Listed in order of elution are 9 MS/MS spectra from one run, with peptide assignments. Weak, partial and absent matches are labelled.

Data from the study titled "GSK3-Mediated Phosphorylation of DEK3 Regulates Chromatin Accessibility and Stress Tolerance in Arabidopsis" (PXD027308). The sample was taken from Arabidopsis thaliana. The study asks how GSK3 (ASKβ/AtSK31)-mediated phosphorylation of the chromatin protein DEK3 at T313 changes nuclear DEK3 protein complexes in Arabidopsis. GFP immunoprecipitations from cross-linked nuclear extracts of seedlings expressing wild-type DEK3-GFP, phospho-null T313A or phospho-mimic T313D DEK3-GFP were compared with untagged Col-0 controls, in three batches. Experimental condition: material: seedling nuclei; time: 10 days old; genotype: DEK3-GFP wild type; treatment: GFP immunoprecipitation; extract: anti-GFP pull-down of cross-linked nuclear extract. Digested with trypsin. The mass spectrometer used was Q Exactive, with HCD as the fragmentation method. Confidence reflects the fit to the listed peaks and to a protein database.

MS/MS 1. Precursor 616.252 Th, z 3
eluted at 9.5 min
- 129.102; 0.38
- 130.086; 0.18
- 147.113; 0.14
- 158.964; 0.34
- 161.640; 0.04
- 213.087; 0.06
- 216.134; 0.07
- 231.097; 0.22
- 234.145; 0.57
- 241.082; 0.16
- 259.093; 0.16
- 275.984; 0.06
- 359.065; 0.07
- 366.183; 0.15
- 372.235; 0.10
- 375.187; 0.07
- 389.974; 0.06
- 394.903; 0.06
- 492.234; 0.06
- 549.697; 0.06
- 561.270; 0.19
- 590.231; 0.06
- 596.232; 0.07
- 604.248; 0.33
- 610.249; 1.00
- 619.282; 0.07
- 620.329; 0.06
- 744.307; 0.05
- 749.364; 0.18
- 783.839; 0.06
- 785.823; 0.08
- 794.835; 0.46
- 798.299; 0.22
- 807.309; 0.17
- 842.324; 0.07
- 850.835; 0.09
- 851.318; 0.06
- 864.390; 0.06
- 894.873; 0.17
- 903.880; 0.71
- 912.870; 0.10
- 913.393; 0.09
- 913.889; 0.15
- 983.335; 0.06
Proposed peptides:
* EETNDDKEDEKEESK plus a sodium ion in place of a proton (+21.982 Da), site not determined, probability 0.90
Interpreted peaks:
- y1, 147.113
- y2, 234.145
- y4, 492.234
- y5, 620.329
- y6, 749.364
- y6 2+, 375.187
- y7, 864.390
- y9 2+, 561.270
- y12 2+, 744.307
- y13 2+, 794.835
- b2, 259.093
- b9 2+, 549.697
- b13 2+, 807.309
- b14 2+, 850.835
- y1-H2O, 129.102
- y1-NH3, 130.086
- y2-H2O, 216.134
- y6-H2O 2+, 366.183
- y13-H2O 2+, 785.823
- b2-H2O, 241.082
- b13-H2O 2+, 798.299
- a2, 231.097
- parent-H2O 3+, 610.249

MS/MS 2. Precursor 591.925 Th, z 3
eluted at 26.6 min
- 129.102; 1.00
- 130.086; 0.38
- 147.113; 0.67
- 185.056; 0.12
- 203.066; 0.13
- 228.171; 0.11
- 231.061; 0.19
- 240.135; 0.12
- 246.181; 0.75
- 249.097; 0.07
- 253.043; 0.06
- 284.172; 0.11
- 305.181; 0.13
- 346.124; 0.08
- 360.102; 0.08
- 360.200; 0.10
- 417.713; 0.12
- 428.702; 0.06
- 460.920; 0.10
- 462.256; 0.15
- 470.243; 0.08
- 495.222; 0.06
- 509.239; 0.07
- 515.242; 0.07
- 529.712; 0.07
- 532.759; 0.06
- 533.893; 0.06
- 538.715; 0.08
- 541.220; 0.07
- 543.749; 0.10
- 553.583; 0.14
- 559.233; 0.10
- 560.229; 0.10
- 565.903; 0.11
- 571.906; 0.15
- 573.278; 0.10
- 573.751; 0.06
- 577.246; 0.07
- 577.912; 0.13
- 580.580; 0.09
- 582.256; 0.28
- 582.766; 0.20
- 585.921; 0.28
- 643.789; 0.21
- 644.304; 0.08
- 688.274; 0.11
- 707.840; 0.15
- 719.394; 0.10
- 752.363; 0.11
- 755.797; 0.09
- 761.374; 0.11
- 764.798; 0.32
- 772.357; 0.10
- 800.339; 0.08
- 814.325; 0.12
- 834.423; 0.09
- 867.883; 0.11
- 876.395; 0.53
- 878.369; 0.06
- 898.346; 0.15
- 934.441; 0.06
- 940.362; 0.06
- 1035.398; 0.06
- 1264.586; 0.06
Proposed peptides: unassigned

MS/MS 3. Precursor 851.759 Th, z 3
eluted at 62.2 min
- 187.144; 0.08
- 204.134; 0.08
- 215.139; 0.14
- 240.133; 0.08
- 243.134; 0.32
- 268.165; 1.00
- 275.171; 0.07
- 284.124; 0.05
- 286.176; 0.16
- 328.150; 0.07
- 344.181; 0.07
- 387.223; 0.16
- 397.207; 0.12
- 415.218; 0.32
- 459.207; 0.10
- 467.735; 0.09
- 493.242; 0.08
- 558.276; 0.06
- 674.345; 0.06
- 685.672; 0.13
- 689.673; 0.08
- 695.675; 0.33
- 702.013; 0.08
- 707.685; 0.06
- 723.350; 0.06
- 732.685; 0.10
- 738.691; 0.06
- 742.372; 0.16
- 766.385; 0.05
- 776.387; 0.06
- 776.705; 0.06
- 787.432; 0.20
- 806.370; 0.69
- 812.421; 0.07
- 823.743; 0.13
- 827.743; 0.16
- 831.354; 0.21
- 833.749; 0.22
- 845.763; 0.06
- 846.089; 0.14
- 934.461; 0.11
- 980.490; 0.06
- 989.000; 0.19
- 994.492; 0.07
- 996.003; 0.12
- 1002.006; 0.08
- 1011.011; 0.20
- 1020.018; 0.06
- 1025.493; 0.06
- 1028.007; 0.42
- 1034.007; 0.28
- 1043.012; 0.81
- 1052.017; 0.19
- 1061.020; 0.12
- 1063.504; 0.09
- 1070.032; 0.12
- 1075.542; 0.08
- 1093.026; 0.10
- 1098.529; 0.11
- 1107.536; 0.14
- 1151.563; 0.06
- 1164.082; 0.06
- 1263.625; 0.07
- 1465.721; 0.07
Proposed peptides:
* ATIEPTANK(+162.05)TTSLEKPSEAM(+15.99)AGK, probability 0.35
Interpreted peaks:
- y2, 204.134
- y3, 275.171
- y5, 493.242
- y8, 806.370
- y9, 934.461
- y9 2+, 467.735
- y10, 1063.504
- y12, 1263.625
- y14, 1465.721
- y19 2+, 1070.032
- b3, 286.176
- b4, 415.218
- y8-CH4SO, 742.372
- y19-H2O 2+, 1061.020
- b3-H2O, 268.165
- b4-H2O, 397.207
- a4, 387.223
- parent-NH3 3+, 846.089
- internal-EPT, 328.150
- internal-TIE, 344.181

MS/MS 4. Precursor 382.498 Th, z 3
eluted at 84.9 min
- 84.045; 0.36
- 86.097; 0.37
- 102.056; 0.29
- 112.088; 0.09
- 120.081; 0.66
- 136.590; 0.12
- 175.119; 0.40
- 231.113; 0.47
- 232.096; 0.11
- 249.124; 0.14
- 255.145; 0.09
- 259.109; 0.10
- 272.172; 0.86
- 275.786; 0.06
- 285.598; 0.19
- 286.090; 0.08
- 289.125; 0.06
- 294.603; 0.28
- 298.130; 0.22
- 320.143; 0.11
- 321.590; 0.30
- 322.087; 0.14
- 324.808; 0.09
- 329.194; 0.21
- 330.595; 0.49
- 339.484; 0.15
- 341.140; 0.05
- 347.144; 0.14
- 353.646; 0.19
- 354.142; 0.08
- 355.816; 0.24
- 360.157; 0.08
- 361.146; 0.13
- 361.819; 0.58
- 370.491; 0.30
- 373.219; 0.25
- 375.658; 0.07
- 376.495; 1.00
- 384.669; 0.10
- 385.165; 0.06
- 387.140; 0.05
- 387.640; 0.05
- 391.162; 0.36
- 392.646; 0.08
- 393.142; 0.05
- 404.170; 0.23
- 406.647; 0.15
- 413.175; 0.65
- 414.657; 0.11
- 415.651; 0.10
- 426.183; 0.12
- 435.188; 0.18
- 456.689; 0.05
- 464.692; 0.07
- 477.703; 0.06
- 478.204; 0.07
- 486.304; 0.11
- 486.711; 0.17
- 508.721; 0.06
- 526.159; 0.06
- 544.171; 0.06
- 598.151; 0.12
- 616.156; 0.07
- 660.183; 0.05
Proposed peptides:
* EFTEDLTPR with a calcium ion in place of two protons (+37.947 Da); the site is not settled, probability 0.90
Interpreted peaks:
- y1, 175.119
- y2, 272.172
- y2 2+, 136.590
- y3, 373.219
- y4, 486.304
- y5 2+, 320.143
- y7 2+, 435.188
- y8 2+, 508.721
- y8 3+, 339.484
- b5, 660.183
- y2-NH3, 255.145
- y6-H2O 2+, 375.658
- y7-H2O 2+, 426.183
- b2-H2O, 259.109
- b3-H2O, 360.157
- a1, 102.056
- a2, 249.124
- parent-H2O 3+, 376.495
- imm(E-H2O), 84.045
- imm(L/I), 86.097
- imm(R-NH3), 112.088
- imm(F), 120.081

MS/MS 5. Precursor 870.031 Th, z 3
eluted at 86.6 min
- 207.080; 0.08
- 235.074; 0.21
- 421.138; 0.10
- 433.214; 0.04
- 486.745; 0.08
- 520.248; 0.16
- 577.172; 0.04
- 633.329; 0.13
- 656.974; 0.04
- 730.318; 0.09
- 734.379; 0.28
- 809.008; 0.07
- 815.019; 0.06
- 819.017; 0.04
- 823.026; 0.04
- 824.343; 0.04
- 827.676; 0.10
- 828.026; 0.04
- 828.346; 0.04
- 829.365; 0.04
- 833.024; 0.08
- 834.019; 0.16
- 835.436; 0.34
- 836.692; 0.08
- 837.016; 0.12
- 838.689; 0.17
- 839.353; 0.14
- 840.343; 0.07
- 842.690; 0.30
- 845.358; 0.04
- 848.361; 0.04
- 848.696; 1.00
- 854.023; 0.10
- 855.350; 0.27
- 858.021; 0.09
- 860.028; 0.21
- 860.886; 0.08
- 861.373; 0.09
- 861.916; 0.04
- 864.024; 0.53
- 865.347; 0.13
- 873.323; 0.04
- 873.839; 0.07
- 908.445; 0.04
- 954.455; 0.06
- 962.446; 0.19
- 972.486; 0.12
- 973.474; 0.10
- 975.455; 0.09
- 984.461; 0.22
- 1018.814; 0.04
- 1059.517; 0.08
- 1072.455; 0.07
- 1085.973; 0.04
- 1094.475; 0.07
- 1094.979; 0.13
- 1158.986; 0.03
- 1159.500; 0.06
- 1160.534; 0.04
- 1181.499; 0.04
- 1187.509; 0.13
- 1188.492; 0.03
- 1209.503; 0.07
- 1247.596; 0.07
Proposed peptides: no reliable match

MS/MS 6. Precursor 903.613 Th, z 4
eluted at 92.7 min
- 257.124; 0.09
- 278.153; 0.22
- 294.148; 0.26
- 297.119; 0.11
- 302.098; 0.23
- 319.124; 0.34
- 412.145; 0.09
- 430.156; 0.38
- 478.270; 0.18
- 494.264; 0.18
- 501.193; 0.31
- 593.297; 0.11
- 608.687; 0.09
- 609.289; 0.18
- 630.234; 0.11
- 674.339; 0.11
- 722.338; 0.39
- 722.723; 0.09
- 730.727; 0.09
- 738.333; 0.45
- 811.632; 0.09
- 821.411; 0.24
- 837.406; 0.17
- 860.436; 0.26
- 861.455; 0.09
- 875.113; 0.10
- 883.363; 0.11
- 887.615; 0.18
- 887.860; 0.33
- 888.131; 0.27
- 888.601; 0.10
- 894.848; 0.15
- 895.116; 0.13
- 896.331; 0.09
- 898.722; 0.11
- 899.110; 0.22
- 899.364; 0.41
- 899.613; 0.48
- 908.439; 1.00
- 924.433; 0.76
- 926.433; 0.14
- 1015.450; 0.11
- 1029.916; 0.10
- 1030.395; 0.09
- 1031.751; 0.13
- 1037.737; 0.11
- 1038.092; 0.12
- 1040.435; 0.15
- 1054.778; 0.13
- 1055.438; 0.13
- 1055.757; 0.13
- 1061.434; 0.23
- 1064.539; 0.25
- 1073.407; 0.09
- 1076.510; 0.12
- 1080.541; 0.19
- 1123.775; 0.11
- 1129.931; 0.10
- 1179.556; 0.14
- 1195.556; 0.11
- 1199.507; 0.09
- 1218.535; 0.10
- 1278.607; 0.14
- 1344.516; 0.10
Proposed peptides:
* DEGQAEATNM(+15.99)DEDADGKKEQTDDGVSVEDTVMK + a calcium ion in place of two protons (+37.947 Da) (site open), probability 0.40
Interpreted peaks:
- y2, 278.153
- y4, 478.270
- y5, 593.297
- y6, 722.338
- y7, 821.411
- y8, 908.439
- y10, 1064.539
- y11, 1179.556
- y20 2+, 1076.510
- y24 3+, 899.364
- y29 3+, 1061.434
- b3, 302.098
- b4, 430.156
- b5, 501.193
- b6, 630.234
- b22 3+, 811.632
- b4-H2O, 412.145
- parent-CH4SO 4+, 887.615
- parent-H2O 4+, 899.110
- internal-GQA, 257.124
- parent-CH4SO 4+ M+1, 887.860

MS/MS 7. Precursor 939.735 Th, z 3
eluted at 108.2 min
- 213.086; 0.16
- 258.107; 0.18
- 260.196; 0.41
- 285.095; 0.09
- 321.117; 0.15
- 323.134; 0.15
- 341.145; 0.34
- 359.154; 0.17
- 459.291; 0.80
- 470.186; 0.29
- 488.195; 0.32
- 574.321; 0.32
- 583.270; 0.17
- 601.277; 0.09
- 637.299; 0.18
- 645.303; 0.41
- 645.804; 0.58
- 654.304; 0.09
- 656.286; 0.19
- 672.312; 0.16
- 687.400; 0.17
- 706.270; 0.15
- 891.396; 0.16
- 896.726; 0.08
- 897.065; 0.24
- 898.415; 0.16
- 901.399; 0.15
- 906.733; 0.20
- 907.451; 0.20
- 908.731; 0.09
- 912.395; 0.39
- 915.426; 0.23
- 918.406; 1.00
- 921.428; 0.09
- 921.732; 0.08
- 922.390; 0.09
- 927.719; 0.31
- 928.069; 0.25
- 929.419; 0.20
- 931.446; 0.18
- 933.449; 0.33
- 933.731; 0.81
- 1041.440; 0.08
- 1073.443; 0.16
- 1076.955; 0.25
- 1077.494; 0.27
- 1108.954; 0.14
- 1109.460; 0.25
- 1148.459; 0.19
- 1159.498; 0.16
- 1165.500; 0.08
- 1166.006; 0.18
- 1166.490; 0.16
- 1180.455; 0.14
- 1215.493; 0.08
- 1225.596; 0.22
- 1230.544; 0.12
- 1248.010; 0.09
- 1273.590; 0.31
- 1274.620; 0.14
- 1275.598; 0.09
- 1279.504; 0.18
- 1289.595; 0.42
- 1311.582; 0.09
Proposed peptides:
* ETQELAKDEDMAEPDNM(+15.99)EIDAQIK with a potassium ion in place of a proton (+37.956 Da); the site is not settled, probability 0.85
Interpreted peaks:
- y2, 260.196
- y4, 459.291
- y5, 574.321
- y6, 687.400
- y11, 1289.595
- y11 2+, 645.303
- y18 2+, 1073.443
- y19 2+, 1108.954
- y20 2+, 1165.500
- b3, 359.154
- b4, 488.195
- b5, 601.277
- b6, 672.312
- b8, 915.426
- b10, 1159.498
- b21 2+, 1215.493
- b22 2+, 1279.504
- y11-CH4SO, 1225.596
- y18-CH4SO 2+, 1041.440
- y19-CH4SO 2+, 1076.955
- b2-H2O, 213.086
- b3-H2O, 341.145
- b4-H2O, 470.186
- b5-H2O, 583.270
- b6-H2O, 654.304
- b8-NH3, 898.415
- parent-H2O 3+, 933.731
- internal-QE, 258.107
- y11 2+ M+1, 645.804
- y19 2+ M+1, 1109.460
- y20 2+ M+1, 1166.006

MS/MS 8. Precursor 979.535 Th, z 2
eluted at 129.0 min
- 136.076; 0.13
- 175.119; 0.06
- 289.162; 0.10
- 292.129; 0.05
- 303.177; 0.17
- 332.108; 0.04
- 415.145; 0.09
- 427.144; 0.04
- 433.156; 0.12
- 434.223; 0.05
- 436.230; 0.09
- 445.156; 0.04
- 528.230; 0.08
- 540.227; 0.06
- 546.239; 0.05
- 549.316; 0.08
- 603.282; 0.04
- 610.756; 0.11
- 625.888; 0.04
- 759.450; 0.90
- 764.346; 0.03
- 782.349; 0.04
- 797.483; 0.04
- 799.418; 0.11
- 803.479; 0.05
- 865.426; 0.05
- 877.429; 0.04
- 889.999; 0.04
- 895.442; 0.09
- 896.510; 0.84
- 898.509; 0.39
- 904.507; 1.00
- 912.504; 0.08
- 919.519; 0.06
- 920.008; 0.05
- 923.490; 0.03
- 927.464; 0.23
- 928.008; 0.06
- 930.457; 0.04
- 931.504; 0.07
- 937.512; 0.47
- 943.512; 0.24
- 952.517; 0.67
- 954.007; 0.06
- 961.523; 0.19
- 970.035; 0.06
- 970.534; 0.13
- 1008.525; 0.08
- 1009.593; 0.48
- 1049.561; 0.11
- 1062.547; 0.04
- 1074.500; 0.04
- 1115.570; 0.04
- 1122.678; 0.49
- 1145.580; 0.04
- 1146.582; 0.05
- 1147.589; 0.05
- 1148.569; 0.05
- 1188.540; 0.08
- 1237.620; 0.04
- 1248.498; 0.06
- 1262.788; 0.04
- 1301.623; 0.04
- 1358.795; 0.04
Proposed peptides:
* SDETLK(+162.05)LLHPILFGGR, probability 0.90
Bond coverage: 11 of 15
Order not shown by the fragments: S1-E3, P10-I11
Interpreted peaks:
- y1, 175.119
- y3, 289.162
- y4, 436.230
- y5, 549.316
- y7, 759.450
- y8, 896.510
- y9, 1009.593
- y10, 1122.678
- b3, 332.108
- b4, 433.156
- b5, 546.239
- b8, 1062.547
- b4-H2O, 415.145
- b5-H2O, 528.230
- parent-H2O 2+, 970.534

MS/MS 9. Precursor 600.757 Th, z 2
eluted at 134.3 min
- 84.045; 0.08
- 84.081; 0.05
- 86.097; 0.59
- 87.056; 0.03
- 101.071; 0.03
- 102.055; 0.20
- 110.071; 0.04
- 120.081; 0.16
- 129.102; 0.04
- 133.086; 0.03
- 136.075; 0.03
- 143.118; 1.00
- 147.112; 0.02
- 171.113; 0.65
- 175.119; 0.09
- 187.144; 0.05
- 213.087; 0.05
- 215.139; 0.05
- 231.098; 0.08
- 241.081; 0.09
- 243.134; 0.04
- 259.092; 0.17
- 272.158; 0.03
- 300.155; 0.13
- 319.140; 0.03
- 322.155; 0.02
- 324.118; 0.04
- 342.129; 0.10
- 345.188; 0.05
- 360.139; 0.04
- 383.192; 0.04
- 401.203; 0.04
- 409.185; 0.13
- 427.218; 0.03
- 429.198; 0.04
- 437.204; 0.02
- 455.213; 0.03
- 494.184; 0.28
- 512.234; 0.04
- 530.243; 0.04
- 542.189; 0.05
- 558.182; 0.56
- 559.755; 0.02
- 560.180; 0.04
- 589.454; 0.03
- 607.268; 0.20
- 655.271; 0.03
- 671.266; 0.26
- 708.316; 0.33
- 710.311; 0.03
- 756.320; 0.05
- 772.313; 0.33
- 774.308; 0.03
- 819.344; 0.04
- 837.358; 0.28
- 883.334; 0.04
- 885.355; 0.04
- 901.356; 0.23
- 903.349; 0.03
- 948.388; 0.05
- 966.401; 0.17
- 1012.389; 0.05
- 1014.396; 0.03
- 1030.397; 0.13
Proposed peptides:
* GLEETIC[+45.9877]SM[+15.9949]R, probability 0.90
Interpreted peaks:
- y1, 175.119
- y2, 322.155
- y3, 409.185
- y4, 558.182
- y5, 671.266
- y6, 772.313
- y7, 901.356
- y8, 1030.397
- b2, 171.113
- b3, 300.155
- b4, 429.198
- b5, 530.243
- y3-CH4SO, 345.188
- y4-CH4SO, 494.184
- y5-CH4SO, 607.268
- y6-CH4SO, 708.316
- y7-CH4SO, 837.358
- y8-CH4SO, 966.401
- y8-H2O, 1012.389
- b5-H2O, 512.234
- b7-H2O, 774.308
- a2, 143.118
- a3, 272.158
- a4, 401.203
- internal-TI-CO, 187.144
- internal-ET-H2O, 213.087
- internal-TI, 215.139
- internal-ET, 231.098
- internal-EE-H2O, 241.081
- internal-LE, 243.134
- internal-EE, 259.092
- internal-EET-H2O, 342.129
- internal-EET, 360.139
- imm(E-H2O), 84.045
- imm(L/I), 86.097
- imm(E), 102.055